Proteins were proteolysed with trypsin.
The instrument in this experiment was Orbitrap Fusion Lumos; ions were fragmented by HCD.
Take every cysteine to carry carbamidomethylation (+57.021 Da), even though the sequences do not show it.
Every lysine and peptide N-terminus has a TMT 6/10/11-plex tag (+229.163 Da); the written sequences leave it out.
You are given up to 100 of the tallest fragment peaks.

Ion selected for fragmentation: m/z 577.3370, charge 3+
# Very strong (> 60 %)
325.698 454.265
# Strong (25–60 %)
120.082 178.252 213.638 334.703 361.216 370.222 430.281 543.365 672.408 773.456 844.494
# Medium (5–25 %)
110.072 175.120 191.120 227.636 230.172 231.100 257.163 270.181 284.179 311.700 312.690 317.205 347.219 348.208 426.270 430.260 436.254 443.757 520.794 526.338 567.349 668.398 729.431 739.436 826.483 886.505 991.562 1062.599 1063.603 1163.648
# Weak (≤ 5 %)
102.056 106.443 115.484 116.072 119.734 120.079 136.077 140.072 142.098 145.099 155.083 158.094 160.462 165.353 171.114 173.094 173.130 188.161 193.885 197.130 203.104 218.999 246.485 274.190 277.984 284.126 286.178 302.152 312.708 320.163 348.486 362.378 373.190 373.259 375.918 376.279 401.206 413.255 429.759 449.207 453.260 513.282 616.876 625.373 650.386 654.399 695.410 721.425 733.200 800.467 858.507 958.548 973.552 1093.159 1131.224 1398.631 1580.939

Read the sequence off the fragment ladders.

With m/z 577.3370 and charge 3+, the precursor has a neutral mass of 1728.989 Da.

The y series is read from the C-terminus and starts from water plus a proton (19.018):
y1 175.120: +156.102 = R
y2 274.190: +99.070 = V
y3 373.259: +99.069 = V
y4 430.281: +57.022 = G
y5 543.365: +113.084 = L/I
y6 672.408: +129.043 = E
y7 773.456: +101.048 = T
y8 844.494: +71.038 = A
y9 991.562: +147.068 = F
y10 1062.599: +71.037 = A
y11 1163.648: +101.049 = T
MH+ - last y ion: 566.35 = a gap, not read here

b ions, from the N-terminus, starting at a proton (1.007):
b1 317.205: +316.198 = S with the terminal +229.16
b2 454.265: +137.060 = H
b3 567.349: +113.084 = L/I
b4 668.398: +101.049 = T
b5 739.436: +71.038 = A
b6 886.505: +147.069 = F

Matched to SHLTAFATEIGVVR, 1728.973 Da calc. The steps do not tell L from I, so the letters chosen there are not shown by the ladders.

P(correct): 99%
Fragment ions:
ion	m/z
imm. E	102.06
imm. H	110.07
imm. F	120.08
internal-TA-CO	145.10
internal-TA-H2O	155.08
y1-NH3	158.09
internal-IG	171.11
internal-TA	173.09
y1	175.12
internal-TE-CO	203.10
b2^2	227.64
cleaved tag	230.17
internal-TE	231.10
y2-NH3	257.16
internal-IGV	270.18
y2	274.19
b3^2	284.18
internal-LTA	286.18
internal-TAF-H2O	302.15
b1	317.21
internal-TAF	320.16
b4-H2O^2	325.70
b4^2	334.70
b5-H2O^2	361.22
b5^2	370.22
y3	373.26
internal-TEIG	401.21
y4-NH3	413.26
a2	426.27
y4	430.28
b2-H2O	436.25
b6^2	443.76
internal-FATE	449.21
b2	454.27
b8-H2O^2	520.79
y5-NH3	526.34
y5	543.37
b3	567.35
b4-H2O	650.39
y6-H2O	654.40
b4	668.40
y6	672.41
b5-H2O	721.43
b5	739.44
y7	773.46
y8-H2O	826.48
y8	844.49
a6	858.51
b6	886.51
y9-H2O	973.55
y9	991.56
y10	1062.60
y10 isotope	1063.60
y11	1163.65